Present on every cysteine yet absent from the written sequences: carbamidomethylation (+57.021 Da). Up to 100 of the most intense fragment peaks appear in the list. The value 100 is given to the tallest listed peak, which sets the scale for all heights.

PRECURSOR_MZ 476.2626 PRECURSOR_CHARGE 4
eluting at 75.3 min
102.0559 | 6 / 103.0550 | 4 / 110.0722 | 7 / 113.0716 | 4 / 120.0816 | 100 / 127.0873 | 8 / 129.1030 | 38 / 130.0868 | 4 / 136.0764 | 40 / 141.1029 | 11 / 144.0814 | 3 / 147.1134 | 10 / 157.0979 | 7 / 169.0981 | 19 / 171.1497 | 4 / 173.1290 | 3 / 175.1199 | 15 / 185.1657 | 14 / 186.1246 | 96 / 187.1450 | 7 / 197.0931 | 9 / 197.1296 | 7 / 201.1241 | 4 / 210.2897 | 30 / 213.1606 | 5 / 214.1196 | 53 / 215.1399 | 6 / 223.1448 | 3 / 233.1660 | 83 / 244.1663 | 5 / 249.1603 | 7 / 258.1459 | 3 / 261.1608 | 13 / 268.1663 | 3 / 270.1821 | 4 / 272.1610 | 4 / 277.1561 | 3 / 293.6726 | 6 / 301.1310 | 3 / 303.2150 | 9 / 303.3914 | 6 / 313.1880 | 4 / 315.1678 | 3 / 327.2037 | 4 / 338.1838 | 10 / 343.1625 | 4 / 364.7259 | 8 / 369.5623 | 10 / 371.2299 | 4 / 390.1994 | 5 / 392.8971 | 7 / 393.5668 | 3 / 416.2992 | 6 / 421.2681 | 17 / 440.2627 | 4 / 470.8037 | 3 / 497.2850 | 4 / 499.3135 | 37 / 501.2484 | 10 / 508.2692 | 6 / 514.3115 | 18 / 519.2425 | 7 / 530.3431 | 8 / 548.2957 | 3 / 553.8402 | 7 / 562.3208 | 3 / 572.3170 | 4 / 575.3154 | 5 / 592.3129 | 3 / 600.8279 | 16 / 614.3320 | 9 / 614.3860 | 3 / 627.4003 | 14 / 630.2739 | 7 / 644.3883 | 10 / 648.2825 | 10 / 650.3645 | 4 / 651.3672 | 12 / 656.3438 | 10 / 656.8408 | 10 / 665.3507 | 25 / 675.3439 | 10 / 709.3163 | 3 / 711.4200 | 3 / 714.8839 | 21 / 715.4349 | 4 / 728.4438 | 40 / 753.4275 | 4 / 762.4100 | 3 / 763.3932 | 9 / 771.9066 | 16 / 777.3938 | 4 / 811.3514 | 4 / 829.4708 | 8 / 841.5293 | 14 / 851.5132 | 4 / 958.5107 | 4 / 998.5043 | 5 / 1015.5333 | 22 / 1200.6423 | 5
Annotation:
  175.1199 y1
  303.2150 y2
  416.2992 y3
  530.3431 y4
  644.3883 y5
  829.4708 y7
  958.5107 y8
  1015.5333 y9
  508.2692 y9 2+
  572.3170 y10 2+
  1200.6423 y11
  600.8279 y11 2+
  665.3507 y12 2+
  714.8839 y13 2+
  771.9066 y14 2+
  261.1608 b2
  998.5043 y9-NH3
  592.3129 y11-NH3 2+
  656.3438 y12-H2O 2+
  656.8408 y12-NH3 2+
  763.3932 y14-NH3 2+
  233.1660 a2
  313.1880 VNV internal
  315.1678 EGK internal
  327.2037 IVN internal
  343.1625 NVE internal
  102.0559 immonium E
  120.0816 immonium F
Shortlist:
- FIVNVEGKGENANNIKR | 0.99
Modified residues: none | Calculated mass: 1901.0119 Da | Error: +4.9 ppm | Explained intensity: 36% | Cleavages seen: 14 of 16 | From protein: Leucine-rich PPR motif-containing protein, mitochondrial (bsf, Q9VJ86) | Residues the ladder does not order: F1-I2, N11-A12
Probable co-eluting peptide: SLHYLYEENEK, 3+, precursor 475.56. Ions: y1 147.1134, b2 201.1241, b3 338.1838, y3 390.1994, b4 501.2484, y4 519.2425, b5 614.3320, y5 648.2825, b6 777.3938, y6 811.3514

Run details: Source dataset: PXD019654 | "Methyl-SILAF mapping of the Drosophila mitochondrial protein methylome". The analysed material came from Drosophila melanogaster. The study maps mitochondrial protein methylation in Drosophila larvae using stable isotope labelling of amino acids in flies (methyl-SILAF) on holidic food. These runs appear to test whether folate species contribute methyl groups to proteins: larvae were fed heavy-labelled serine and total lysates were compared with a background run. The proteins underwent trypsin digestion. The technique used to fragment the peptides was HCD.